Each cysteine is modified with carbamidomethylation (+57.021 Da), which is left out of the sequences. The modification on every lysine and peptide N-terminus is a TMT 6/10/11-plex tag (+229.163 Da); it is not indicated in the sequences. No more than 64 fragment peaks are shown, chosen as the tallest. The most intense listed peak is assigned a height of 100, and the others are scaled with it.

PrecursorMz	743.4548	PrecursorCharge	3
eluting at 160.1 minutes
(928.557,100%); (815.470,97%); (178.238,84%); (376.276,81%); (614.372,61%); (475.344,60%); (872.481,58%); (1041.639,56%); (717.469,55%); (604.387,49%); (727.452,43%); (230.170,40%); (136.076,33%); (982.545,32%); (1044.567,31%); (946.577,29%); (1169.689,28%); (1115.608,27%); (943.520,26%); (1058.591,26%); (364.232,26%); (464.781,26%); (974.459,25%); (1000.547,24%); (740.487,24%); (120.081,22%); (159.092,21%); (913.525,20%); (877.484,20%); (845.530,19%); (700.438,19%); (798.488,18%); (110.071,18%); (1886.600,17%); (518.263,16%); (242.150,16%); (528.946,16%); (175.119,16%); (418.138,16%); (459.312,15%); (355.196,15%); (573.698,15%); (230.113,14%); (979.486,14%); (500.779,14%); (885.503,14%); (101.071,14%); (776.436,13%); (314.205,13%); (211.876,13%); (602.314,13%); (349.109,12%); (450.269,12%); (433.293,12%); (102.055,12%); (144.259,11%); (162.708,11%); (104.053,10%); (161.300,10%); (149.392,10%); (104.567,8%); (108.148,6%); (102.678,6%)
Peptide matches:
* LIETELLQLTQLEVK [secure]
Molecular formula: C96[13C]8H180N20[15N]2O30
Precursor error: -0.9 ppm
Matched intensity: 39%
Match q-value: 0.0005
Organism: Felis catus
Interpreted peaks: 376.28 -> y1 +K, 475.34 -> y2 +V, 604.39 -> y3 +E, 717.47 -> y4 +L, 845.53 -> y5 +Q, 946.58 -> y6 +T, 815.47 -> b5, 928.56 -> b6 +L, 1041.64 -> b7 +L, 1169.69 -> b8 +Q, 700.44 -> y4-NH3, 101.07 -> imm. Q, 102.06 -> imm. E, 230.17 -> tag ion

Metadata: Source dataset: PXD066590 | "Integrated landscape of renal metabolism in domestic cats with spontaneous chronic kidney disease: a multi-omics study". The sample under study is from Felis catus. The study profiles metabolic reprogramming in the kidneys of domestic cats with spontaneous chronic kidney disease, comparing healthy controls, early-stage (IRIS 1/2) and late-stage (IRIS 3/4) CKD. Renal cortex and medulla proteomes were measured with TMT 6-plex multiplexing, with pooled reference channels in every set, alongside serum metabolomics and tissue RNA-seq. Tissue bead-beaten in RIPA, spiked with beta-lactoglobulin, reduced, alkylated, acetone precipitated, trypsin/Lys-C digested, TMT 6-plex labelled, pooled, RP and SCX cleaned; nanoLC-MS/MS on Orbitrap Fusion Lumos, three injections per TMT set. Experimental condition: material: kidney medulla. Digestion enzyme: trypsin. Instrument: Orbitrap Fusion Lumos.